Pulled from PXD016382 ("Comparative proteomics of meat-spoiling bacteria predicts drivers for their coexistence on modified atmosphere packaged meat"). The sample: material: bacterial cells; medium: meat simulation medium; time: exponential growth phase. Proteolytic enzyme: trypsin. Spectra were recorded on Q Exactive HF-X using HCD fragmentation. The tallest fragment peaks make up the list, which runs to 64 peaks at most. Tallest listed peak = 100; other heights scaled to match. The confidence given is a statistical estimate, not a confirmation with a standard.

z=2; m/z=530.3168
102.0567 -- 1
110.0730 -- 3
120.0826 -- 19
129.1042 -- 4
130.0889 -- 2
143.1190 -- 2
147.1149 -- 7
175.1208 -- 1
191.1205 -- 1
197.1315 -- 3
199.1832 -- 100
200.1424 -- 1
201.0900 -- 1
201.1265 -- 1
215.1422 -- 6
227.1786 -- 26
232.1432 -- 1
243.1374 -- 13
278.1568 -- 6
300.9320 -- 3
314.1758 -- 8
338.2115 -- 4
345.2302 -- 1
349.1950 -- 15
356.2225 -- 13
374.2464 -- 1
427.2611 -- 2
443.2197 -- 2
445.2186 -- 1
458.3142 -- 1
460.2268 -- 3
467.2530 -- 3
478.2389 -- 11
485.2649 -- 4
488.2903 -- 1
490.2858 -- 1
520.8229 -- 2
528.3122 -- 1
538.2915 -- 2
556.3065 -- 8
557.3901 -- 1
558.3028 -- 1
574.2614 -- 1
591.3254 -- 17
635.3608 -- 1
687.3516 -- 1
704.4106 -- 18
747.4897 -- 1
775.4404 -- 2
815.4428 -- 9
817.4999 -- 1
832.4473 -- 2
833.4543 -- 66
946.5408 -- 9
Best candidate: LIEILEAMK
Chance of being right: 0.99
Formula: C48H86N10O14S
Precursor error: +13.7 ppm
Intensity explained: 83%
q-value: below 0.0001
Annotation: 147.1149 [y1]; 278.1568 [y2]; 349.1950 [y3]; 478.2389 [y4]; 591.3254 [y5]; 704.4106 [y6]; 833.4543 [y7]; 946.5408 [y8]; 227.1786 [b2]; 356.2225 [b3]; 129.1042 [y1-H2O]; 130.0889 [y1-NH3]; 460.2268 [y4-H2O]; 815.4428 [y7-H2O]; 338.2115 [b3-H2O]; 199.1832 [a2]; 201.0900 [internal-EA]; 215.1422 [internal-IE-CO]; 243.1374 [internal-IE]; 314.1758 [internal-LEA]; 427.2611 [internal-ILEA]; 445.2186 [internal-LEAM]; 485.2649 [internal-EILE]; 102.0567 [imm(E)]